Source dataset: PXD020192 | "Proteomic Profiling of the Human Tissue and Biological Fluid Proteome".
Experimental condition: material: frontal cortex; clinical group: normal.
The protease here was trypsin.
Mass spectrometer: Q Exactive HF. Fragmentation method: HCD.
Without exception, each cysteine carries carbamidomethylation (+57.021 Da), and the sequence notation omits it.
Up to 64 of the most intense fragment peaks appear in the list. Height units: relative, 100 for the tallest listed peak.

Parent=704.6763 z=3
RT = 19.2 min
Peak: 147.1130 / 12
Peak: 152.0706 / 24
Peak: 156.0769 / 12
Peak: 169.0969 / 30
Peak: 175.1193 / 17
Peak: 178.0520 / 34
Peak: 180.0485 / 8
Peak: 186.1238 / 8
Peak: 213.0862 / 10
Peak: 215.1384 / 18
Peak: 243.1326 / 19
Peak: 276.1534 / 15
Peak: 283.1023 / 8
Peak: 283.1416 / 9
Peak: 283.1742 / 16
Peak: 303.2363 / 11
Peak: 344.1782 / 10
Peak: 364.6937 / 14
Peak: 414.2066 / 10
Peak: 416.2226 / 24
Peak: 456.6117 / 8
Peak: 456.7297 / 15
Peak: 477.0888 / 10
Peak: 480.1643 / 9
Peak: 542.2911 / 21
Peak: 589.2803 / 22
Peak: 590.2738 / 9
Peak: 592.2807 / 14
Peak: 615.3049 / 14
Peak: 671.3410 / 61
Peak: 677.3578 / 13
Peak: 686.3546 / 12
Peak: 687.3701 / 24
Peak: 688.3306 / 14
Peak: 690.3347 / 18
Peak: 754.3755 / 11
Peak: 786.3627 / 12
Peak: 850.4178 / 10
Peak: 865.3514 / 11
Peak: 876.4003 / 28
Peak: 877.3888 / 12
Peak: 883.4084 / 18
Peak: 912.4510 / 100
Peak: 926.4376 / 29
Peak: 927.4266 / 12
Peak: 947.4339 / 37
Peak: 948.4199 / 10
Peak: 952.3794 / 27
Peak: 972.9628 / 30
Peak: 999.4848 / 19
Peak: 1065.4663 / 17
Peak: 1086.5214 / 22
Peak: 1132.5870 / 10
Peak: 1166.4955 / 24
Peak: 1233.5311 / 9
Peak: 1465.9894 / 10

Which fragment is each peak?
147.1130 (y1); 169.0969 (b2); 276.1534 (y2); 283.1742 (int(PGK)); 414.2066 (b5); 542.2911 (b6); 589.2803 (y5); 615.3049 (y12²⁺); 690.3347 (y6); 754.3755 (b8); 876.4003 (y8); 883.4084 (b9); 947.4339 (y9); 999.4848 (y20-NH3²⁺)

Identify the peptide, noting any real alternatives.
PATGSKPDEPGKAGETPSEEK [0.99]